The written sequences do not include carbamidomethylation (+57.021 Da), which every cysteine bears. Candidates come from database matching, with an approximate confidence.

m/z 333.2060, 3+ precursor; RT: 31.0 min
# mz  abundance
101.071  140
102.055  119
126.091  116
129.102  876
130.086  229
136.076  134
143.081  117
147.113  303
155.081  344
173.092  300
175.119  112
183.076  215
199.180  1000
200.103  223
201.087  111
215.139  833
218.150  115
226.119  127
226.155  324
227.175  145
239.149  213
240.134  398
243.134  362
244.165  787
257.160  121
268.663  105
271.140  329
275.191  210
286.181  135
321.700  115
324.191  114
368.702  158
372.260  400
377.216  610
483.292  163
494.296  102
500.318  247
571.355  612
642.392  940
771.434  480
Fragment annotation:
mz,ion
199.180,a2
642.392,y6
129.102,y1-H2O
215.139,int. IE-CO
244.165,y2
571.355,y5
377.216,y7-H2O^2
771.434,y7
372.260,y3
243.134,int. IE
271.140,int. AAQ
226.155,y2-H2O
147.113,y1
173.092,int. EA-CO
500.318,y4
130.086,y1-NH3
200.103,int. AQ
183.076,int. EA-H2O
483.292,y4-NH3
227.175,b2
101.071,Imm-Q
286.181,y5^2
257.160,int. QK
102.055,Imm-E
143.081,int. AA
321.700,y6^2
201.087,int. EA
Proposed sequence: LIEAAQKPK
Confidence: near certain
Competing matches: none found
Modified residues: none; Molecular formula: C45H80N12O13; Calculated monoisotopic mass: 996.5968 Da; Mass error: -0.6 ppm; Bonds covered: 7 of 8; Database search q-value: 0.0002; Precursor neutral mass: 996.596 Da

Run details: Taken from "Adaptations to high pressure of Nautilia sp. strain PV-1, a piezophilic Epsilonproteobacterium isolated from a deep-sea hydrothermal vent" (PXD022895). The sample originates from Nautilia sp. PV-1. Proteins were digested with trypsin. Tandem mass spectra were obtained on Q Exactive HF.